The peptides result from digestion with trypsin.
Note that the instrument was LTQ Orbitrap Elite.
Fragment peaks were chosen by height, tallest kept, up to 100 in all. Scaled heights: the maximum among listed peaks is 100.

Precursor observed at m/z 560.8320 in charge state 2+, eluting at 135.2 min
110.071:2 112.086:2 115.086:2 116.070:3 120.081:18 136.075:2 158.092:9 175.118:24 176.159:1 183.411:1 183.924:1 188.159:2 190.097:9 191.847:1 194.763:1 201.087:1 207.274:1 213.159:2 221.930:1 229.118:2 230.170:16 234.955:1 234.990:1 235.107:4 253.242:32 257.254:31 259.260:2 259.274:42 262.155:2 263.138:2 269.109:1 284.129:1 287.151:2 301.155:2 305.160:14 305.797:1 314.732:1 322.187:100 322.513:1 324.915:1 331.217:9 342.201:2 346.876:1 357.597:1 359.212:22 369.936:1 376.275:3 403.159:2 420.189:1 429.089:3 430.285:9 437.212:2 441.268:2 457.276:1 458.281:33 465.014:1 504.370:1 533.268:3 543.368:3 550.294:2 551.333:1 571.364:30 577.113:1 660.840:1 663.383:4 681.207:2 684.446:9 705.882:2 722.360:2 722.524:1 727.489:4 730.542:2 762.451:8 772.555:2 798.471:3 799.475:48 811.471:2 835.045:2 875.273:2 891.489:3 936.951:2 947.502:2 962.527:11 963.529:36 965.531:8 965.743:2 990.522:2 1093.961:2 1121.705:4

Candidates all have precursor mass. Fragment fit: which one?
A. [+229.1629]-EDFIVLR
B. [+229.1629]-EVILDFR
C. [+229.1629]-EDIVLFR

The peptide is [+229.1629]-EVILDFR (B).

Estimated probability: 98%
Peak identities:
112.086 → Imm-R-NH3
120.081 → Imm-F
158.092 → y1-NH3+
175.118 → y1+
213.159 → int VI
229.118 → int LD
230.170 → intact tag
305.160 → y2-NH3+
322.187 → y2+
331.217 → a1+
342.201 → int ILD
359.212 → b1+
420.189 → y3-NH3+
430.285 → a2+
437.212 → y3+
441.268 → int VILD
458.281 → b2+
533.268 → y4-NH3+
543.368 → a3+
550.294 → y4+
571.364 → b3+
663.383 → y5+
684.446 → b4+
762.451 → y6+
799.475 → b5+